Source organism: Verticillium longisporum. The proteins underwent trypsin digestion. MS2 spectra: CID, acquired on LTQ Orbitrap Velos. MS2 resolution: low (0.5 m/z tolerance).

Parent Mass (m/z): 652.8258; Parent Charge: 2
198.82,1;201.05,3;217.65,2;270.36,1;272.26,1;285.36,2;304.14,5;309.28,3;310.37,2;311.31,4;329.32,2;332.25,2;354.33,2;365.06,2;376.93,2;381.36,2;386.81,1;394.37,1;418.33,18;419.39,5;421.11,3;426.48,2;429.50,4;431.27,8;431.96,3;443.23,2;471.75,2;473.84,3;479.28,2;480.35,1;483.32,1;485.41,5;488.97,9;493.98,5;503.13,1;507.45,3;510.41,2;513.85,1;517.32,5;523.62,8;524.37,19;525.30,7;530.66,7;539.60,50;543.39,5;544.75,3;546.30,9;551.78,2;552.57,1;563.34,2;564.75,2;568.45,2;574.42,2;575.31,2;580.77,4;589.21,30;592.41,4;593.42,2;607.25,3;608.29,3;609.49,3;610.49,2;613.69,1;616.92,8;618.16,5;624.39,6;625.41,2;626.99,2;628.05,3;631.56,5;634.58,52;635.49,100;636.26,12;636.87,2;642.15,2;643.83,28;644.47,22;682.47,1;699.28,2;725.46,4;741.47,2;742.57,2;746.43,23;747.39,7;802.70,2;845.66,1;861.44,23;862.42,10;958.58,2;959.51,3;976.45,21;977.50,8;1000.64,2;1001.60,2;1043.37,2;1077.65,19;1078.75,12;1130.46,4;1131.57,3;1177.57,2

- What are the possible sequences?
  GAVTDDSLKNER
Chance of being right: 99%

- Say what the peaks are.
  304.14 → y2
311.31 → b4-H2O
329.32 → b4
418.33 → y3
419.39 → y3 M+1
431.27 → y7^2
488.97 → y8^2
539.60 → y9^2
546.30 → y4
589.21 → y10^2
624.39 → y11^2
643.83 → p-H2O^2
741.47 → b8-H2O
746.43 → y6
747.39 → y6 M+1
861.44 → y7
862.42 → y7 M+1
959.51 → y8-NH3
976.45 → y8
977.50 → y8 M+1
1077.65 → y9
1078.75 → y9 M+1
1130.46 → b11
1131.57 → b11 M+1

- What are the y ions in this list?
  y2, y3, y4, y6, y7, y8, y9, y10 and y11.